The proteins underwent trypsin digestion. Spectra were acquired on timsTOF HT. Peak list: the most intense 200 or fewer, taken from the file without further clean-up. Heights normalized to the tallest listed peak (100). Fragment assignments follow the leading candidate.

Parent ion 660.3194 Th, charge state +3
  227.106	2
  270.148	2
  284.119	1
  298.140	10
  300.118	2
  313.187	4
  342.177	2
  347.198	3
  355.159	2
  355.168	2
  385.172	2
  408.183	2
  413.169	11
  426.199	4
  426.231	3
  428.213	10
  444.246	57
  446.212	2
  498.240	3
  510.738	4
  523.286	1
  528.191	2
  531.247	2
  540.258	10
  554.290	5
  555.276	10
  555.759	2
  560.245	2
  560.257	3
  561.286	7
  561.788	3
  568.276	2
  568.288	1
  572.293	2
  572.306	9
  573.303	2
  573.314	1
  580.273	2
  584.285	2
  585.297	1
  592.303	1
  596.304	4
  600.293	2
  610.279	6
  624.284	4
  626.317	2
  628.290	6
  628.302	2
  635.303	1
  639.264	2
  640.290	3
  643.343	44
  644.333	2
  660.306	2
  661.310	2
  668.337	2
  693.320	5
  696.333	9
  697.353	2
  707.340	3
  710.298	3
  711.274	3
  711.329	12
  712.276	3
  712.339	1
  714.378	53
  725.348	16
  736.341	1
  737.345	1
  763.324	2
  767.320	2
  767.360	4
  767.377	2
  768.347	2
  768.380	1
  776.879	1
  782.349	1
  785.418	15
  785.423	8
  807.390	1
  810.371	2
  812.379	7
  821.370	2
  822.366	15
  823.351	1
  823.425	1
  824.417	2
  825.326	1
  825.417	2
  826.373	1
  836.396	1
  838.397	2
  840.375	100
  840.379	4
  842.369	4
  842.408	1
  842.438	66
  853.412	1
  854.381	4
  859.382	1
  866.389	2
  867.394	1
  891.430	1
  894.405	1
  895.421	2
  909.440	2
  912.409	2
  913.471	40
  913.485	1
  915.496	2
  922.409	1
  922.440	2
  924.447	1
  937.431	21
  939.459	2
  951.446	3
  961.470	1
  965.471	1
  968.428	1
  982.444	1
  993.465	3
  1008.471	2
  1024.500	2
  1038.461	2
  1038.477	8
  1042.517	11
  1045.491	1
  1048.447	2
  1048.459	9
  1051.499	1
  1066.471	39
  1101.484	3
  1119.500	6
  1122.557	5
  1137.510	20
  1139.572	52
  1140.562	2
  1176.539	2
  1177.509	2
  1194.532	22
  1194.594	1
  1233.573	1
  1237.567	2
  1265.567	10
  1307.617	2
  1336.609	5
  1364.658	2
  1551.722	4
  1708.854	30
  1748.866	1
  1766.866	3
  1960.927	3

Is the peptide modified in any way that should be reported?
Modifications to report: none.

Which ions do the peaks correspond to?
298.140 = internal AEP, 300.118 = b3, 313.187 = internal PSK, 342.177 = internal AAAQ, 347.198 = y3, 355.159 = internal QPE, 413.169 = internal PDAE, 426.199 = internal AQPE, 426.231 = y4-H2O, 428.213 = b4, 444.246 = y4, 554.290 = y5-H2O, 555.276 = y5-NH3, 560.257 = b11-H2O++, 561.286 = y12-H2O++, 561.788 = y12-H2O++ iso1, 572.306 = y5, 573.314 = y5 iso1, 596.304 = internal PSKPDA, 624.284 = b13-H2O++, 626.317 = y6-NH3, 639.264 = internal PDAEPE, 640.290 = b6, 643.343 = y6, 693.320 = b7-H2O, 697.353 = y7-NH3, 711.329 = b7, 714.378 = y7, 767.360 = y16-H2O++, 768.347 = b16++, 785.418 = y8, 812.379 = a8, 822.366 = b8-H2O, 823.351 = b8-NH3, 824.417 = y9-H2O, 825.417 = y9-H2O iso1, 840.375 = b8, 842.438 = y9, 913.471 = y10, 937.431 = b9, 1024.500 = y11-H2O, 1038.477 = a10, 1042.517 = y11, 1048.459 = b10-H2O, 1066.471 = b10, 1119.500 = b11-H2O, 1122.557 = y12-NH3, 1137.510 = b11, 1139.572 = y12, 1177.509 = b12-NH3, 1194.532 = b12, 1237.567 = a13, 1265.567 = b13, 1336.609 = b14, 1551.722 = y16, 1748.866 = y18-H2O, 1766.866 = y18

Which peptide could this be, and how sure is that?
DPSKPDAEPEAGAAAQPEAK
Posterior probability: 0.99